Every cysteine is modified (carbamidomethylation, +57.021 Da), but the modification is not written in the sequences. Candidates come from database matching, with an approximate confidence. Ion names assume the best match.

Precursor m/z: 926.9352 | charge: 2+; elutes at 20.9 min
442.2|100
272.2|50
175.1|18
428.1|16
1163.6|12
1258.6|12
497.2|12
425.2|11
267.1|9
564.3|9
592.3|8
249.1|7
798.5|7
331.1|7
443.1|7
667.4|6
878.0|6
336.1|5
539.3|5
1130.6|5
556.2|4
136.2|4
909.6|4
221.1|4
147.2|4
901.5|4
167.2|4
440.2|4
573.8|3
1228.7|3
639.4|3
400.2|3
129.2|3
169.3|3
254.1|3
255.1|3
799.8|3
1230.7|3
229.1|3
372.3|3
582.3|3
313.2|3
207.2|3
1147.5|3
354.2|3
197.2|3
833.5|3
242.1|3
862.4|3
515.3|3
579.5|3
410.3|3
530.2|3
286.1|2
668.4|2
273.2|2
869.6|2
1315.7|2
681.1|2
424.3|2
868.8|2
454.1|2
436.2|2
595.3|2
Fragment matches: 175.1 is y1 | 249.1 is b2-H2O | 254.1 is y2-H2O | 267.1 is b2 | 272.2 is y2 | 336.1 is b3-H2O | 354.2 is b3 | 440.2 is y4-H2O | 442.2 is b8 2+ | 497.2 is y5-H2O | 515.3 is y5 | 639.4 is a6 | 667.4 is b6 | 668.4 is b6 iso1 | 862.4 is y16 2+ | 1315.7 is y12
ID: EHSPSESEKEVVGADPR, 99%
Matched intensity: 52%; Backbone bonds with an ion: 9 of 16; Protein's organism: Homo sapiens; Measured neutral mass: 1851.856 Da

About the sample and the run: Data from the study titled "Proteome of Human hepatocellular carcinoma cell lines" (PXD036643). The sample was obtained from Homo sapiens. The protein sample was treated with trypsin for digestion. Acquisition: HCD on Q Exactive HF. MS2 resolution: low (0.5 m/z tolerance).